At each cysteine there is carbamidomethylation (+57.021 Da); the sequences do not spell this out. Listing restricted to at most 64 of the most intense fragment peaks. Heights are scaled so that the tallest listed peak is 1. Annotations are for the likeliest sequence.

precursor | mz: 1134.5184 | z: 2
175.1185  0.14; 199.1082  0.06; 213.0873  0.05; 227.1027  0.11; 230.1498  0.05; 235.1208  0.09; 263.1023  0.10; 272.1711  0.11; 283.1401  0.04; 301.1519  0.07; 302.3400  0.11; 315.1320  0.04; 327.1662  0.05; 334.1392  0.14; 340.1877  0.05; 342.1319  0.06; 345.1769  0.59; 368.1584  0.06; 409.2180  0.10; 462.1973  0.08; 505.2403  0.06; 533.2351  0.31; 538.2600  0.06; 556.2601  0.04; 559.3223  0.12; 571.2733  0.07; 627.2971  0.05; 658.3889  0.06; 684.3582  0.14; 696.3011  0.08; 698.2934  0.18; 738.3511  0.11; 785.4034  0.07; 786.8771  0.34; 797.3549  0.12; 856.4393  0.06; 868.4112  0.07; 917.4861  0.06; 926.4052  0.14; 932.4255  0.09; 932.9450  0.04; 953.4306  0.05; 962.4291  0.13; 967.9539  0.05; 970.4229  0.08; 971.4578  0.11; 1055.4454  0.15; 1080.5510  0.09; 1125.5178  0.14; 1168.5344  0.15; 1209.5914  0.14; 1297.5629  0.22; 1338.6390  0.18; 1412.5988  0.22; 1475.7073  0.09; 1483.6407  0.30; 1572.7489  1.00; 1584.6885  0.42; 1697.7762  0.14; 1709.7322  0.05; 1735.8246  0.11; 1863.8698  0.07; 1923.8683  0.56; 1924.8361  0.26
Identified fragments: y1+ 175.1185, int. PE-CO 199.1082, int. DP 213.0873, int. PE 227.1027, b2+ 230.1498, b3-H2O+ 327.1662, int. PEL 340.1877, int. DPE 342.1319, b3+ 345.1769, y3+ 409.2180, y4+ 538.2600, b5+ 571.2733, int. PELTAD 627.2971, b6+ 684.3582, y5+ 698.2934, b7+ 785.4034, y6+ 797.3549, b8+ 856.4393, y7+ 926.4052, y16-H2O++ 953.4306, y16++ 962.4291, b9+ 971.4578, y8+ 1055.4454, p-H2O++ 1125.5178, y9+ 1168.5344, y10+ 1297.5629, y11+ 1412.5988, y12+ 1483.6407, y13+ 1584.6885, y14+ 1697.7762, y16+ 1923.8683
Candidate: KTDPELTADELEEVCEAYR
Posterior probability: 99%
PTMs: only the fixed ones | Chemical formula: C95H150N24O38S | Calculated monoisotopic mass: 2267.0264 Da | Mass error: -1.8 ppm | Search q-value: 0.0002 | Neutral mass: 2267.022 Da

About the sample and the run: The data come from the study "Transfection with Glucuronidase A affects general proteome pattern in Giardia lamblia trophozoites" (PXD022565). Organism of origin: Giardia duodenalis assemblage B. The sample: strain: WBC6; material: trophozoites; genotype: wild type (untransfected); medium: modified TYI-S-33. Digestion was done with trypsin. Spectra were recorded on Q Exactive HF using HCD fragmentation.